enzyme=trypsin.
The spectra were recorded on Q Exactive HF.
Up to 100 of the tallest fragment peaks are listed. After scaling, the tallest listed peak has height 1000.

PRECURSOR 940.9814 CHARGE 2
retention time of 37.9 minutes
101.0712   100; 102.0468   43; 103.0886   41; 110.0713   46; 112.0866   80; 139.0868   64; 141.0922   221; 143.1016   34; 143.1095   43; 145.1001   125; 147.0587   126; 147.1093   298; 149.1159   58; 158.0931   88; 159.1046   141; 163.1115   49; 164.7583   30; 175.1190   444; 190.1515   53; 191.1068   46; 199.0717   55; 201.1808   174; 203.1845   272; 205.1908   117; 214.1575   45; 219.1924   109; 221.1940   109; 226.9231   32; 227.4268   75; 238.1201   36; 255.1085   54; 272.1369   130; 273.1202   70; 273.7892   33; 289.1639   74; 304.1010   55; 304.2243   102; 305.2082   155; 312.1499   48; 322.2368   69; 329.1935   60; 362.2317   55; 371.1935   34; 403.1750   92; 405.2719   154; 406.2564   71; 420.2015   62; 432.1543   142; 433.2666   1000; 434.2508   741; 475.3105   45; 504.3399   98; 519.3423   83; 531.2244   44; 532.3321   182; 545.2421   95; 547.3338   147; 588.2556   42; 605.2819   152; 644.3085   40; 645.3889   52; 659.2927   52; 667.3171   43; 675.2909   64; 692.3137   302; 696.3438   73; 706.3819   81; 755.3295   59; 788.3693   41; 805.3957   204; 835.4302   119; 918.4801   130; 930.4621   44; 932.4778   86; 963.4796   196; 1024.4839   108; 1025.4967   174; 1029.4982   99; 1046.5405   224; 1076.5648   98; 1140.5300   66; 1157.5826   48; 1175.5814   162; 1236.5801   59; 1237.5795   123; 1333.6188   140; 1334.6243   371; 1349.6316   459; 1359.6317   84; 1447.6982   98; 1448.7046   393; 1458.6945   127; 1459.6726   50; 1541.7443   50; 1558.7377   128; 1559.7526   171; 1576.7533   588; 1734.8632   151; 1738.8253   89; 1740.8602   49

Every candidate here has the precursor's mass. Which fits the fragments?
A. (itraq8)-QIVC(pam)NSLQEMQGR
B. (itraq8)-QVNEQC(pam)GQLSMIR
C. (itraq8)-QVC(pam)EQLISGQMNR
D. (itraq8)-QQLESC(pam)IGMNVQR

Answer: C

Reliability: 0.90
Explained peaks:
y_1: 175.1190
y_2: 289.1639
y_3: 420.2015
y_5: 605.2819
y_6: 692.3137
y_7: 805.3957
y_8: 918.4801
y_9: 1046.5405
y_10: 1175.5814
y_11: 1349.6316
y_12: 1448.7046
b_1: 433.2666
b_2: 532.3321
b_3: 706.3819
b_4: 835.4302
b_5: 963.4796
b_6: 1076.5648
y_1-NH3: 158.0931
y_2-NH3: 272.1369
y_3-NH3: 403.1750
y_4-NH3: 531.2244
y_5-NH3: 588.2556
y_6-NH3: 675.2909
y_7-NH3: 788.3693
y_9-NH3: 1029.4982
y_10-H2O: 1157.5826
a_1: 405.2719
a_2: 504.3399
prec-NH3++: 932.4778
internal SGQ-H2O: 255.1085
internal SGQ: 273.1202
internal EQL: 371.1935
internal C(pam)EQ: 432.1543
Q immonium: 101.0712
R-NH3 immonium: 112.0866